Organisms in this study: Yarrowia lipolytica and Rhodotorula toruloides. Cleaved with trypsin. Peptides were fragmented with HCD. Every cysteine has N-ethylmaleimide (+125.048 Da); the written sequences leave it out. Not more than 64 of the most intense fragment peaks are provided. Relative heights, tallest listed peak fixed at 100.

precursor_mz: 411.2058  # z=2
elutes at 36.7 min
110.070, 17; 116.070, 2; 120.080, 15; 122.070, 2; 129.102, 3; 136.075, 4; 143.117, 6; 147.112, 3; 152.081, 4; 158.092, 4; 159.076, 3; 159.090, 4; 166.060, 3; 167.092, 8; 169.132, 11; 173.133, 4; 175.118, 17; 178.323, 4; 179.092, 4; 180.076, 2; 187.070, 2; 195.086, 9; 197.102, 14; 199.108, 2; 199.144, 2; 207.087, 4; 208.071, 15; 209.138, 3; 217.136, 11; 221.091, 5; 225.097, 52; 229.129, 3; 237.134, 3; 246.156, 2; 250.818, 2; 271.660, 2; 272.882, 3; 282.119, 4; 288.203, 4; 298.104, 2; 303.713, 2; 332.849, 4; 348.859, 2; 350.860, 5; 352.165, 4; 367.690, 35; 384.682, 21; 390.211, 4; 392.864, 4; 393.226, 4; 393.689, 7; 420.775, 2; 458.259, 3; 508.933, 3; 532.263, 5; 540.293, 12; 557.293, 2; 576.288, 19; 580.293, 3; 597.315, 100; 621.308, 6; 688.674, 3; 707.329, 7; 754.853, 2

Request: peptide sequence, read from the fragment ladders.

The 2+ precursor ion, m/z 411.2058, has neutral mass 820.397 Da.

y series (read from the C-terminus; start 19.018, water plus a proton):
y1 175.118: +156.100 = R
y2 246.156: +71.038 = A
y3 393.226: +147.070 = F
y4 540.293: +147.067 = F
y5 597.315: +57.022 = G
Between the last y ion and the whole peptide (MH+): 224.09 = perhaps H + S (order unknown)

b series, read from the N-terminus, starting from a proton (1.007):
b2 225.097: +224.090 = perhaps H + S (order unknown)
b3 282.119: +57.022 = G

That gives (224.090 Da)GFFAR; these steps do not settle the rest.

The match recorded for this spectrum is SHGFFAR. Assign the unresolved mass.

SH accounts for the 224.090 gap (calc. 224.091).
Whole peptide: calculated 820.398 Da, measured 820.397.

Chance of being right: 99%
Fragment matches: 175.118 (y1+ +R), 246.156 (y2+ +A), 393.226 (y3+ +F), 540.293 (y4+ +F), 597.315 (y5+ +G), 367.690 (y6++ +H), 225.097 (b2+ +SH), 282.119 (b3+ +G), 158.092 (y1-NH3+), 229.129 (y2-NH3+), 580.293 (y5-NH3+), 207.087 (b2-H2O+), 197.102 (a2+), 167.092 (internal HG-CO), 195.086 (internal HG), 352.165 (internal GFF), 110.070 (Imm-H), 120.080 (Imm-F)